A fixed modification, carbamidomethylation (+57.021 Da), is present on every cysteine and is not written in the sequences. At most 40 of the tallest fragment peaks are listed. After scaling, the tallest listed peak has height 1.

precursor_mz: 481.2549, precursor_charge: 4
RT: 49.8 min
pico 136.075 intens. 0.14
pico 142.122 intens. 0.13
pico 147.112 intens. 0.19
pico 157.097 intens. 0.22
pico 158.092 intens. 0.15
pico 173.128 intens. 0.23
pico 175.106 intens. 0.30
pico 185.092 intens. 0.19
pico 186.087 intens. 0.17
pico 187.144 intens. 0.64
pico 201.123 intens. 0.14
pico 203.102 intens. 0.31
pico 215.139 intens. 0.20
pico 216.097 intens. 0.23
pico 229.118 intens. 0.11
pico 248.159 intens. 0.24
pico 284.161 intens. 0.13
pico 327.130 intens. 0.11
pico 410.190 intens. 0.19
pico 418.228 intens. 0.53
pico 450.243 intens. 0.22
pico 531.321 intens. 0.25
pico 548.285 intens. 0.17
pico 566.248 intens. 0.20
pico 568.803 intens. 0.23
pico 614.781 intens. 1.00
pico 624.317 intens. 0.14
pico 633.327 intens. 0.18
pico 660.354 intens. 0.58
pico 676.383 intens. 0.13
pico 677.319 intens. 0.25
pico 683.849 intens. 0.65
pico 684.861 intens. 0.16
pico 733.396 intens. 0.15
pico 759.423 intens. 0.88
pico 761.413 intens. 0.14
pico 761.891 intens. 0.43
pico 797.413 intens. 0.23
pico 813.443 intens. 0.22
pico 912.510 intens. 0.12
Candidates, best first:
1. ITNAGVTESHVHDVTITK | secure
Modified residues: none; Calculated monoisotopic mass: 1920.9905 Da; Precursor error: -0.0 ppm; Bonds covered: 11 of 17; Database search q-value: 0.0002; Precursor neutral mass: 1920.990 Da
Interpreted peaks:
pico 136.075 intens. 0.14 ?
pico 142.122 intens. 0.13 ?
pico 147.112 intens. 0.19 y1
pico 157.097 intens. 0.22 ?
pico 158.092 intens. 0.15 ?
pico 173.128 intens. 0.23 ?
pico 175.106 intens. 0.30 ?
pico 185.092 intens. 0.19 ?
pico 186.087 intens. 0.17 ?
pico 187.144 intens. 0.64 a2
pico 201.123 intens. 0.14 ?
pico 203.102 intens. 0.31 ?
pico 215.139 intens. 0.20 b2
pico 216.097 intens. 0.23 ?
pico 229.118 intens. 0.11 ?
pico 248.159 intens. 0.24 y2
pico 284.161 intens. 0.13 ?
pico 327.130 intens. 0.11 ?
pico 410.190 intens. 0.19 ?
pico 418.228 intens. 0.53 ?
pico 450.243 intens. 0.22 ?
pico 531.321 intens. 0.25 ?
pico 548.285 intens. 0.17 ?
pico 566.248 intens. 0.20 ?
pico 568.803 intens. 0.23 y10 2+
pico 614.781 intens. 1.00 ?
pico 624.317 intens. 0.14 y11-H2O 2+
pico 633.327 intens. 0.18 y11 2+
pico 660.354 intens. 0.58 ?
pico 676.383 intens. 0.13 y6
pico 677.319 intens. 0.25 ?
pico 683.849 intens. 0.65 y12 2+
pico 684.861 intens. 0.16 ?
pico 733.396 intens. 0.15 ?
pico 759.423 intens. 0.88 ?
pico 761.413 intens. 0.14 ?
pico 761.891 intens. 0.43 y14 2+
pico 797.413 intens. 0.23 y15 2+
pico 813.443 intens. 0.22 y7
pico 912.510 intens. 0.12 y8

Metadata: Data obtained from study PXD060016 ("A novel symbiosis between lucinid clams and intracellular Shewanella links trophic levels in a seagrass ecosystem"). enzyme=trypsin. Fragmentation was carried out by HCD, with Q Exactive HF as the instrument.